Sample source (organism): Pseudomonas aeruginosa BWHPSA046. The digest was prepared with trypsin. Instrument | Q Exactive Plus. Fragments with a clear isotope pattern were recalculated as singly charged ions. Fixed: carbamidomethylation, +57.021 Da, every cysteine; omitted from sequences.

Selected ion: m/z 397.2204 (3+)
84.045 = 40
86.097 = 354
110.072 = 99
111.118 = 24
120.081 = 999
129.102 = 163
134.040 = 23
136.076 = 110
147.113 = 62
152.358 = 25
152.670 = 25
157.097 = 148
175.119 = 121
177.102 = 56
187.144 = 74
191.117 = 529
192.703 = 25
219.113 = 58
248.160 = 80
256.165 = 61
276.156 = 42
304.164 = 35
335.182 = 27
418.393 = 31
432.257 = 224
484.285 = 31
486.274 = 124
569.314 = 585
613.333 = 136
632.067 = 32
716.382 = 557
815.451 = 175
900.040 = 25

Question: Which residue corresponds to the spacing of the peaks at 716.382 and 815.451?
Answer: Here the gap is 99.069, a match for valine (V) with its residue mass of 99.068.

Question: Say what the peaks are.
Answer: 175.119 -> y1; 432.257 -> y4; 569.314 -> y5; 716.382 -> y6; 815.451 -> y7; 486.274 -> y9^2; 219.113 -> b2; 276.156 -> y5-18^2; 191.117 -> a2; 129.102 -> int(GV-28); 157.097 -> int(GV); 256.165 -> int(GVV); 304.164 -> int(FGV); 110.072 -> imm(H); 120.081 -> imm(F)

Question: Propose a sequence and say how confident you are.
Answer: AFGVVFHSVAR
Conf.: 0.99

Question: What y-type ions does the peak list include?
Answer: y1, y4, y5, y6, y7 and y9.

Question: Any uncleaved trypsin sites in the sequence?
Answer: No site was missed.

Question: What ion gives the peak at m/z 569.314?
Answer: The annotation at m/z 569.314 is y5, which stands for the last 5 residues (HSVAR), charge 1+.

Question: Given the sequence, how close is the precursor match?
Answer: Computed m/z 397.2207, giving -0.8 ppm error.